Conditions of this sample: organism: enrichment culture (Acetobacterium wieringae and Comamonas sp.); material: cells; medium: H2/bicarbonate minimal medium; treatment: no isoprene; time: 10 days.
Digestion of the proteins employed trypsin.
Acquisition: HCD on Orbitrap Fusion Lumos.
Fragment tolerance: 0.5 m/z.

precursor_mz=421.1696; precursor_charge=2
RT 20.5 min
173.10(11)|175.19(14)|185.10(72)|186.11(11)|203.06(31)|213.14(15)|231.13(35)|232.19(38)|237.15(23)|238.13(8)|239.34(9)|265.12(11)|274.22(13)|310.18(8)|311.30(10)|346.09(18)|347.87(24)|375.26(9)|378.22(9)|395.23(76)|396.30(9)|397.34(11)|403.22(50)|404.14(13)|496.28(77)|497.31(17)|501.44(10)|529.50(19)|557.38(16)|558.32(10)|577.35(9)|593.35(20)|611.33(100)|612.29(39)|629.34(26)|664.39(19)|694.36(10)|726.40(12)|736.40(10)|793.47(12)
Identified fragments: 175.19: y_1, 232.19: y_2, 395.23: y_3, 496.28: y_4, 611.33: y_5, 726.40: y_6, 231.13: b_2, 346.09: b_3, 378.22: y_3-NH3, 593.35: y_5-H2O, 213.14: b_2-H2O, 203.06: a_2, 396.30: y_3 isotope, 497.31: y_4 isotope, 612.29: y_5 isotope
Peptide call: DDDTYGR
Conf.: 99%
Modified residues: none | Chemical formula: C33H48N10O16 | Precursor mass error: -0.4 ppm | Explained intensity: 55% | Neutral mass: 840.325 Da